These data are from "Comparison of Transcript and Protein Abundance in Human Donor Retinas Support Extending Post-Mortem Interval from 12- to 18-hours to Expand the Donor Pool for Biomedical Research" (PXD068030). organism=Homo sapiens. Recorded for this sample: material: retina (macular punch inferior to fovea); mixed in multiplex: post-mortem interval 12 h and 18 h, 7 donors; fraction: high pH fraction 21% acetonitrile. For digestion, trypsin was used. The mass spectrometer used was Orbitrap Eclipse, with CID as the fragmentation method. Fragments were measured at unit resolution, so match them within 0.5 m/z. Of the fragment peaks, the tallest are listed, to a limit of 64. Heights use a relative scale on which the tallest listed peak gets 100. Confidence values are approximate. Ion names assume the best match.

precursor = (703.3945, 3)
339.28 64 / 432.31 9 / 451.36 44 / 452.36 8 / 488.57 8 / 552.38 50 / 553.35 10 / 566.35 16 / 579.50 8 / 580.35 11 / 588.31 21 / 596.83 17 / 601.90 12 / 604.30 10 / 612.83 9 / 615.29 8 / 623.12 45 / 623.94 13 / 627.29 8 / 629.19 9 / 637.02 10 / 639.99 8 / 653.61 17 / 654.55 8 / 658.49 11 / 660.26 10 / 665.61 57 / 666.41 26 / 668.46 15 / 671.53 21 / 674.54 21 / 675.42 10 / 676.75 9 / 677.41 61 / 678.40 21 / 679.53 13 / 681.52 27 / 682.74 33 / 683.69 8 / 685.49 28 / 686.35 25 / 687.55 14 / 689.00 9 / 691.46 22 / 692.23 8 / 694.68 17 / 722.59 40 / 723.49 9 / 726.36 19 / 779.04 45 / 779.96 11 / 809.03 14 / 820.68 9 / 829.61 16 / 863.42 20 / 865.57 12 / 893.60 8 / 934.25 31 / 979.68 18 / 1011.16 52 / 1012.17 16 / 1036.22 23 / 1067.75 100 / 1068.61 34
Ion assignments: 451.36 y1, 452.36 y1 13C, 552.38 y2, 553.35 y2 13C, 566.35 y7²⁺, 604.30 b5-NH3, 623.12 y8²⁺, 665.61 y3, 666.41 y3 13C, 722.59 b12²⁺, 779.04 b13²⁺, 809.03 y11²⁺, 820.68 b14-H2O²⁺, 829.61 b14²⁺, 865.57 y12²⁺, 893.60 y5, 934.25 y13²⁺
Best match: LQHLENELTHDIITK(tmtpro) (0.99)
Mods: a TMTpro tag on K15; Formula: C87[13C]7H155N23[15N]2O29; Theoretical neutral mass: 2107.1598 Da; Matched intensity: 32%; Bond coverage: 9 of 14; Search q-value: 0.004; Protein: Alpha-1-antitrypsin (SERPINA1, P01009); Organism: Homo sapiens